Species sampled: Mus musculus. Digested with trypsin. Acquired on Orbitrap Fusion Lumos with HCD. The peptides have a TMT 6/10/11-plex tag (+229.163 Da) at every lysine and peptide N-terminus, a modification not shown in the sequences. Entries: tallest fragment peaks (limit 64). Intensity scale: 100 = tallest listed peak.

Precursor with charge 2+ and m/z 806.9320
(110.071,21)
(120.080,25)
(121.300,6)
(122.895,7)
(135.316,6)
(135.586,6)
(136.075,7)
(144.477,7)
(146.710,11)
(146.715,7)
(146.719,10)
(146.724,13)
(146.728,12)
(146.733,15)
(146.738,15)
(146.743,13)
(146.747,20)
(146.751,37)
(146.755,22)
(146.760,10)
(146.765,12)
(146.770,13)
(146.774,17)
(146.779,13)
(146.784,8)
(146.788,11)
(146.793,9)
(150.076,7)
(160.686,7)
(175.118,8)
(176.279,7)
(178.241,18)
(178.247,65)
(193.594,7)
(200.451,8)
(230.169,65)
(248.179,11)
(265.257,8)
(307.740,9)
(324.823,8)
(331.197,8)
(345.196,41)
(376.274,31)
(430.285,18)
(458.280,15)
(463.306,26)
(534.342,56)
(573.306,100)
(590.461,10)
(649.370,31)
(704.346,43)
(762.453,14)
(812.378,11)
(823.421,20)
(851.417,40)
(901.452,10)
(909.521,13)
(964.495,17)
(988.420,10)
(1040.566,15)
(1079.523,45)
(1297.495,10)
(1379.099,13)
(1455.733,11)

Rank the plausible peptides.
DLDMFIN[+0.9840]ASK
Match confidence: confident

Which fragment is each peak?
573.306 b3 | 230.169 tag ion | 534.342 y3 | 1079.523 b7 | 704.346 b4 | 345.196 b1 | 851.417 b5 | 376.274 y1 | 649.370 y4 | 463.306 y2 | 120.080 immonium F | 823.421 a5 | 430.285 a2 | 964.495 b6 | 1040.566 y7 | 458.280 b2 | 762.453 y5 | 909.521 y6

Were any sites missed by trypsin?
No.

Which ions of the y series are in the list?
y1, y2, y3, y4, y5, y6 and y7.